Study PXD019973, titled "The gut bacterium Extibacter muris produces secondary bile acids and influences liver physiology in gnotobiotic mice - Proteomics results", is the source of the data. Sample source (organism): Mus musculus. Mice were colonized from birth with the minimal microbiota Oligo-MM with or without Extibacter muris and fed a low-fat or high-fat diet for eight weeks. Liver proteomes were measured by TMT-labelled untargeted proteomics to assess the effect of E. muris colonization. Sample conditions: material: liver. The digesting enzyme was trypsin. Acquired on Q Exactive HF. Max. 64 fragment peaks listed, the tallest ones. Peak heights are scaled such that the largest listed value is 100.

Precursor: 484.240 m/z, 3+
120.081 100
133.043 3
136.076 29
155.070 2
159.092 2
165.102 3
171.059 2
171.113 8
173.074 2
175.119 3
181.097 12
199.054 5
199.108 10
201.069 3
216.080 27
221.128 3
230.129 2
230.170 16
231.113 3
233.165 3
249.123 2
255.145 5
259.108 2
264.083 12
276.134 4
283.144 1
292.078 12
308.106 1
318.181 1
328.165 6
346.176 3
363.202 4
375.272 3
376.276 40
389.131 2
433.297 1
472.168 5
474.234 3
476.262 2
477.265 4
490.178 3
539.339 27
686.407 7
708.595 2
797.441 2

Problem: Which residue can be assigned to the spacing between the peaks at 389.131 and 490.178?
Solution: Here the gap is 101.047, a match for threonine (T) with its residue mass of 101.048.

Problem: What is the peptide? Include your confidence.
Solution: C[Carbamidomethyl]MPTFQFYK[TMT6plex], firm, 99%

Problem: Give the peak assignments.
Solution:
- 120.081: Imm-F
- 376.276: y1
- 136.076: Imm-Y
- 539.339: y2
- 230.170: tag ion
- 264.083: a2
- 292.078: b2
- 181.097: internal PT-18
- 199.108: internal PT
- 171.113: internal PT-28
- 686.407: y3
- 328.165: internal PTF-18
- 472.168: b4-18
- 276.134: internal FQ
- 133.043: a1
- 231.113: internal TF-18
- 474.234: internal PTFQ
- 490.178: b4
- 346.176: internal PTF
- 221.128: internal TF-28
- 389.131: b3
- 797.441: y4-17
- 249.123: internal TF